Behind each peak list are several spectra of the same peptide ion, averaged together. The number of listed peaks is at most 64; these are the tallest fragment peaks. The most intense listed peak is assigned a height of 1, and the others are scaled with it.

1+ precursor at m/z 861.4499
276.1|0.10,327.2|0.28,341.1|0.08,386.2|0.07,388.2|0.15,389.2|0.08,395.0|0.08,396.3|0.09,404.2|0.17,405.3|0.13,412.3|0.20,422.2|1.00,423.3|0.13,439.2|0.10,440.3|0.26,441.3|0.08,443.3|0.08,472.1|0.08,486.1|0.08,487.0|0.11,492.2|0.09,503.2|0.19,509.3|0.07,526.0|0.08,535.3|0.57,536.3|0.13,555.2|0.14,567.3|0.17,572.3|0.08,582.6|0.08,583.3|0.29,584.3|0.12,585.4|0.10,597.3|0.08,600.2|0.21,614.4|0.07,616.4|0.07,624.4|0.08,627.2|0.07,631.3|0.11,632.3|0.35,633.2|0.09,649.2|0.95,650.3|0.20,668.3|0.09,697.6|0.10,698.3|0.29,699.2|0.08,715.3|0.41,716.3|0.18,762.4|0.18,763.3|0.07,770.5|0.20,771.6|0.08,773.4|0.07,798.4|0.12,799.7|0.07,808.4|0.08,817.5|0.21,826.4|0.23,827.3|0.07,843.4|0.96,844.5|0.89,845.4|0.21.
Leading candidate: VLNLC(cam)DK
Confidence: 0.99
Runners-up: none close
Mods: carbamidomethylation on C5; Calculated mass: 860.4426 Da; Share of listed intensity explained: 51%; Backbone bonds with an ion: 5 of 6; Protein match: Chaperone protein ClpB (clpB, P63284); Species: Escherichia coli
Fragment assignments: 422.2 -> y3 | 843.4 -> precursor-H2O | 649.2 -> y5 | 535.3 -> y4 | 715.3 -> b6 | 632.3 -> y5-NH3 | 327.2 -> b3 | 440.3 -> b4 | 650.3 -> y5 isotope | 412.3 -> a4 | 762.4 -> y6 | 716.3 -> b6 isotope | 404.2 -> y3-H2O | 423.3 -> y3 isotope | 536.3 -> y4 isotope | 631.3 -> y5-H2O | 633.2 -> y5-NH3 isotope | 441.3 -> b4 isotope | 763.3 -> y6 isotope

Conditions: Derived from Escherichia coli. Peptide fragmentation: CID. Fragment masses are of low resolution, good to about 0.5 m/z.